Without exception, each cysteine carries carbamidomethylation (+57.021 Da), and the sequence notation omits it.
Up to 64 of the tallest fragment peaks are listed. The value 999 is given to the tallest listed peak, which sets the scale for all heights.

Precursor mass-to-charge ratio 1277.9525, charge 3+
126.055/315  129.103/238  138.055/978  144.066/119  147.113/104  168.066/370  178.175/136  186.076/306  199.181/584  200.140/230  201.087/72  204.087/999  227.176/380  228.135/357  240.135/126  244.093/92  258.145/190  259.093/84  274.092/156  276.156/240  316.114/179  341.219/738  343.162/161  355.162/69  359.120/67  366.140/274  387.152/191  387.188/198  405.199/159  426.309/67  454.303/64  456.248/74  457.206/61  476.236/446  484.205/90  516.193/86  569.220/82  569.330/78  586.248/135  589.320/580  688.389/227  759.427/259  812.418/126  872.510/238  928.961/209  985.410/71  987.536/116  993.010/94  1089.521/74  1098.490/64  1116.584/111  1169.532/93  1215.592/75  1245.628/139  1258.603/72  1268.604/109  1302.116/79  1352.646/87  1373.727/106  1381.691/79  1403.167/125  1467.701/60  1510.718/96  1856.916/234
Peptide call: IINLDNESQTTSSSNNEKPEQEKEEDIAVLAEEK (99%)
Formula: C158H259N43O67 | Mass error: +4.6 ppm | Intensity explained: 62% | Backbone bonds with an ion: 23 of 33 | Observed mass: 3830.836 Da | Residues whose order the peaks leave open: N6-E7, S8-Q9, S13-E17, P19-E22
Peak annotations: 341.219 b3, 199.181 a2, 589.320 y5, 476.236 y4, 227.176 b2, 228.135 int. IN, 759.427 y7, 276.156 y2, 129.103 y1-H2O, 872.510 y8, 1856.916 y16, 200.140 int. IN-CO, 688.389 y6, 928.961 y16++, 387.188 y3-H2O, 387.152 int. EQE, 258.145 y2-H2O, 343.162 int. NLD, 405.199 y3, 1245.628 y11, 812.418 b7, 1403.167 y25++, 987.536 y9, 1116.584 y10, 1373.727 y12, 147.113 y1, 1510.718 y27++, 993.010 y17++, 244.093 int. NE, 484.205 int. PEQE, 1352.646 y24++, 259.093 int. EE, 1302.116 y23++, 569.330 b5, 456.248 int. INLD, 1258.603 y22++, 201.087 int. AE, 355.162 int. PEQ, 359.120 int. DNE, 426.309 a4, 454.303 b4, 457.206 int. NLDN

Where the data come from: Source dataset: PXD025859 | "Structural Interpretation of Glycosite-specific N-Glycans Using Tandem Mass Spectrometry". The sample: organism: Mus musculus; material: brain; treatment: untreated; extract: MAX glycopeptide enrichment. Proteolysis was carried out with trypsin. Instrument and fragmentation method: Orbitrap Fusion Lumos, HCD.